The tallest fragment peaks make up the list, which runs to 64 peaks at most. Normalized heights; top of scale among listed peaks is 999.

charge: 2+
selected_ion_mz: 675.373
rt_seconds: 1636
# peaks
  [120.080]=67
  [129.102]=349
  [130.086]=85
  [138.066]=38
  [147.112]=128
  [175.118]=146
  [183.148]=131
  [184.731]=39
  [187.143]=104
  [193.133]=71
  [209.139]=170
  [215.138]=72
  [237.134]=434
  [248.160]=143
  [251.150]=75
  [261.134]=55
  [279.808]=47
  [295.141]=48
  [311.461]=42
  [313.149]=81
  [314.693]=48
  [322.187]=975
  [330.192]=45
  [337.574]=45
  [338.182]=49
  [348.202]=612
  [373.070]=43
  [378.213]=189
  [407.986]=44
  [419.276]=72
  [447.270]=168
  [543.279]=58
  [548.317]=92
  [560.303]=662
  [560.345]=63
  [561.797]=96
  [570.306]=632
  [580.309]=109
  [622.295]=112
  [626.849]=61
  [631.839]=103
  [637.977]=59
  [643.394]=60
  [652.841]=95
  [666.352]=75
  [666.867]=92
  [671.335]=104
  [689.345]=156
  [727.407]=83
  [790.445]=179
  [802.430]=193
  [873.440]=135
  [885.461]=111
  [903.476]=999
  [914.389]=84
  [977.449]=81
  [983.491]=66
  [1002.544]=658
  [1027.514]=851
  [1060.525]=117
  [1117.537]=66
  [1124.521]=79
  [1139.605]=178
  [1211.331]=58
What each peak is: 147.112 y1, 248.160 y2, 560.303 y5, 689.345 y6, 802.430 y7, 903.476 y8, 1002.544 y9, 1139.605 y10, 570.306 y10++, 626.849 y11++, 348.202 b3, 447.270 b4, 548.317 b5, 790.445 b7, 129.102 y1-H2O, 130.086 y1-NH3, 543.279 y5-NH3, 671.335 y6-H2O, 885.461 y8-H2O, 561.797 y10-NH3++, 193.133 b2-H2O, 330.192 b3-H2O, 643.394 b6-H2O, 183.148 a2, 419.276 a4, 187.143 int(TI-CO), 209.139 int(HV-CO), 215.138 int(TI), 237.134 int(HV), 251.150 int(LH), 295.141 int(PNT-H2O), 313.149 int(PNT), 338.182 int(HVT)
ID: PLHVTIEPNTTK
Confidence: secure, 99%
Modifications: none
Elemental formula: C60H100N16O19
Bonds covered: 9 of 11
Precursor neutral mass: 1348.731 Da
Order not shown by the fragments: P8-T10

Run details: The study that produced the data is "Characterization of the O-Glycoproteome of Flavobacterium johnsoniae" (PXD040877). Sample source (organism): Flavobacterium johnsoniae UW101. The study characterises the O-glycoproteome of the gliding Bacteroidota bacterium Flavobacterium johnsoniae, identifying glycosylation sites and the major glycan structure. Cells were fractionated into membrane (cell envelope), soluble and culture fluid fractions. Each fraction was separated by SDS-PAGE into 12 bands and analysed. Enzyme: trypsin. Data acquired on Orbitrap Fusion Lumos.